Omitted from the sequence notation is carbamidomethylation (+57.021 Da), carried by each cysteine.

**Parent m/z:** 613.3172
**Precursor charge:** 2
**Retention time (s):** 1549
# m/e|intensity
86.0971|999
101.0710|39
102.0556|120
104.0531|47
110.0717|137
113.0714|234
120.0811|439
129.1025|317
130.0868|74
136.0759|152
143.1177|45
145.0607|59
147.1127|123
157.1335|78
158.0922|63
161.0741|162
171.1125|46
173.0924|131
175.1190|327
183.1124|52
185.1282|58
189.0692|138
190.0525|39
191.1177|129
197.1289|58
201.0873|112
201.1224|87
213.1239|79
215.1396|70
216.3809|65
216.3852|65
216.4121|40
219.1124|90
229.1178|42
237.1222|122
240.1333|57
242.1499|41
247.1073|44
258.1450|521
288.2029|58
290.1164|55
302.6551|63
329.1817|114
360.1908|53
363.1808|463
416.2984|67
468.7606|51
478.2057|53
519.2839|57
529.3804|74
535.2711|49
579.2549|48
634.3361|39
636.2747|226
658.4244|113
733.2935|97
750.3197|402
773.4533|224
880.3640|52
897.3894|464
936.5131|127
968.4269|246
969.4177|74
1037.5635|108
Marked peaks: 175.1190 is y1, 288.2029 is y2, 416.2984 is y3, 529.3804 is y4, 658.4244 is y5, 773.4533 is y6, 936.5131 is y7, 468.7606 is y7²⁺, 1037.5635 is y8, 519.2839 is y8²⁺, 189.0692 is b2, 290.1164 is b3, 158.0922 is y1-NH3, 161.0741 is a2, 86.0971 is imm L/I, 102.0556 is imm E, 104.0531 is imm M, 136.0759 is imm Y
Rank 1: GMTYDEIKIR
Assignment confidence: very strong, 99%
Could also be: n/a
Molecular formula: C53H88N14O17S; Theoretical neutral mass: 1224.6173 Da; Backbone bonds with an ion: 8 of 9; Source protein: Calpain A (EmuJ_000911200, A0A068Y9K5); Position in protein: 100-109
Likely co-fragmented peptide: SGLAFNGTDGMR/2 at m/z 613.28, with 145.0607 is b2, 258.1450 is b3, 329.1817 is b4, 363.1808 is y3, 478.2057 is y4, 579.2549 is y5, 636.2747 is y6, 750.3197 is y7, 897.3894 is y8, 968.4269 is y9

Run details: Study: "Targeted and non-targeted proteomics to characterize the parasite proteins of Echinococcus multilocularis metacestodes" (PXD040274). Sample species: Echinococcus multilocularis. Recorded for this sample: material: metacestode vesicle tissue; method: nanoLC C18, Q Exactive, data-dependent label-free. Protease: trypsin. The data were collected using HCD fragmentation.